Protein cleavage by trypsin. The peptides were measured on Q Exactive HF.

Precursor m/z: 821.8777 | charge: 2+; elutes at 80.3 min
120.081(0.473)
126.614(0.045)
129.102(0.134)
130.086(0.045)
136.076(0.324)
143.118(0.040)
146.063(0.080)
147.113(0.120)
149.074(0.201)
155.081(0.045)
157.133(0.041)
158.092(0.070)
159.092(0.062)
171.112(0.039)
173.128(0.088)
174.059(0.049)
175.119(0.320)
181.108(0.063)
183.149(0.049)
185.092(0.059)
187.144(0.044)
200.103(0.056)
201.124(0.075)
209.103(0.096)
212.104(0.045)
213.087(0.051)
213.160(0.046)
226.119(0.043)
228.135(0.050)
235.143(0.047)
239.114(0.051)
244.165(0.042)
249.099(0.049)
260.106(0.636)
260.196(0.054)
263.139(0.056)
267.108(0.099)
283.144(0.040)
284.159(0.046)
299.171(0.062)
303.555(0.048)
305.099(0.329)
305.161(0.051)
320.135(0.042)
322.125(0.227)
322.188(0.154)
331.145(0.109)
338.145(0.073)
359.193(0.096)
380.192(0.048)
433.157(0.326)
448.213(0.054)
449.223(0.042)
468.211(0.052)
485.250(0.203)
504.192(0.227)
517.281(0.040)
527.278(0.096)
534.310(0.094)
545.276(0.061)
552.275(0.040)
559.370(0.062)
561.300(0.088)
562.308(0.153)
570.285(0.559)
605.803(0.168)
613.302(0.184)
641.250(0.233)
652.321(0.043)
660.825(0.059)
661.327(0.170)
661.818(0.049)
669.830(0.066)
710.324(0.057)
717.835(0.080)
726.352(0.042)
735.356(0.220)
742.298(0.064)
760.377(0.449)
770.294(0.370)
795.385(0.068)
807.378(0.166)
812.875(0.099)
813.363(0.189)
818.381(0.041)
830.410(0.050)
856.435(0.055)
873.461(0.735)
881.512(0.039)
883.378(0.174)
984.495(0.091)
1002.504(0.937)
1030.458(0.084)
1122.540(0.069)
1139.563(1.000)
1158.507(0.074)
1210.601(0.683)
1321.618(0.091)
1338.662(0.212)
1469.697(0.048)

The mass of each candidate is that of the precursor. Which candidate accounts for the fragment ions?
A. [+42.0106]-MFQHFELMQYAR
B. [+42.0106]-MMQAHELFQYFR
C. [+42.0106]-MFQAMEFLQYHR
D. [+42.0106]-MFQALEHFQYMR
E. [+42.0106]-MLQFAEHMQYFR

Best fit: B
b and y ions with a match: 5 for A, 23 for B, 5 for C, 5 for D and 9 for E.

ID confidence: confident, 99%
Marked peaks: Imm-F (120.081), Imm-Y (136.076), a1 (146.063), y1-NH3 (158.092), b1 (174.059), y1 (175.119), int(AH-CO) (181.108), int(QA) (200.103), int(AH) (209.103), int(HE-CO) (239.114), int(HE-H2O) (249.099), int(MQ) (260.106), int(HE) (267.108), b2 (305.099), y2-NH3 (305.161), int(AHE-H2O) (320.135), y2 (322.188), int(MQA) (331.145), int(AHE) (338.145), int(HEL) (380.192), b3 (433.157), y3 (485.250), b4 (504.192), y8++ (570.285), y9++ (605.803), b5 (641.250), y10-H2O++ (660.825), y10++ (669.830), y11-H2O++ (726.352), y11++ (735.356), a6 (742.298), y5 (760.377), b6 (770.294), parent-H2O++ (812.875), parent-NH3++ (813.363), y6-NH3 (856.435), y6 (873.461), b7 (883.378), y7-H2O (984.495), y7 (1002.504), b8 (1030.458), y8-NH3 (1122.540), y8 (1139.563), b9 (1158.507), y9 (1210.601), y10 (1338.662), y11 (1469.697)